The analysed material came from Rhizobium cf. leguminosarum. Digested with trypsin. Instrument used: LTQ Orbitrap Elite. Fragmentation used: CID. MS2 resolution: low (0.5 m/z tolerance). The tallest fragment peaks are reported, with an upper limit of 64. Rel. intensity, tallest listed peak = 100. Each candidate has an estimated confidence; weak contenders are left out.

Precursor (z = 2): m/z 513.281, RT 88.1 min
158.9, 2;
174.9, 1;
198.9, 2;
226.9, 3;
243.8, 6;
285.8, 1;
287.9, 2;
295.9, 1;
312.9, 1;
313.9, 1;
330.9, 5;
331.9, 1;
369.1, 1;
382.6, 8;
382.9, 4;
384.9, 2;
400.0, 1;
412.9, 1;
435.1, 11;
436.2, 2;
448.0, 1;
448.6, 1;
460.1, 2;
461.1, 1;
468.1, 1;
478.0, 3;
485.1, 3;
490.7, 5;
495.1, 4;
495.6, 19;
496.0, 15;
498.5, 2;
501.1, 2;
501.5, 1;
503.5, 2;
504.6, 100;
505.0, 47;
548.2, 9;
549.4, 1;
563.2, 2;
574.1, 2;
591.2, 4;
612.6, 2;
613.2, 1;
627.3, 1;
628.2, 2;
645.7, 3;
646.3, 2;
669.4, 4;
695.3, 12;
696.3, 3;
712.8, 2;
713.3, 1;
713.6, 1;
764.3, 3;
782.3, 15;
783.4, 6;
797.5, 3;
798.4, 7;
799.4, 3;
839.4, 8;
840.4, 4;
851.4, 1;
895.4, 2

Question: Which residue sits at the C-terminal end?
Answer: Arginine, R.

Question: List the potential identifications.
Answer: WGSFIFLR (99%)

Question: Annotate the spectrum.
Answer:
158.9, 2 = ?;
174.9, 1 = ?;
198.9, 2 = ?;
226.9, 3 = ?;
243.8, 6 = b2+;
285.8, 1 = ?;
287.9, 2 = ?;
295.9, 1 = ?;
312.9, 1 = ?;
313.9, 1 = ?;
330.9, 5 = b3+;
331.9, 1 = ?;
369.1, 1 = ?;
382.6, 8 = ?;
382.9, 4 = ?;
384.9, 2 = ?;
400.0, 1 = ?;
412.9, 1 = ?;
435.1, 11 = y3+;
436.2, 2 = y3+ M+1;
448.0, 1 = ?;
448.6, 1 = ?;
460.1, 2 = b4-H2O+;
461.1, 1 = ?;
468.1, 1 = ?;
478.0, 3 = b4+;
485.1, 3 = ?;
490.7, 5 = ?;
495.1, 4 = ?;
495.6, 19 = ?;
496.0, 15 = ?;
498.5, 2 = ?;
501.1, 2 = ?;
501.5, 1 = ?;
503.5, 2 = ?;
504.6, 100 = p-H2O++;
505.0, 47 = p-NH3++;
548.2, 9 = y4+;
549.4, 1 = y4+ M+1;
563.2, 2 = ?;
574.1, 2 = ?;
591.2, 4 = b5+;
612.6, 2 = ?;
613.2, 1 = ?;
627.3, 1 = ?;
628.2, 2 = ?;
645.7, 3 = ?;
646.3, 2 = ?;
669.4, 4 = ?;
695.3, 12 = y5+;
696.3, 3 = y5+ M+1;
712.8, 2 = ?;
713.3, 1 = ?;
713.6, 1 = ?;
764.3, 3 = y6-H2O+;
782.3, 15 = y6+;
783.4, 6 = y6+ M+1;
797.5, 3 = ?;
798.4, 7 = ?;
799.4, 3 = ?;
839.4, 8 = y7+;
840.4, 4 = y7+ M+1;
851.4, 1 = ?;
895.4, 2 = ?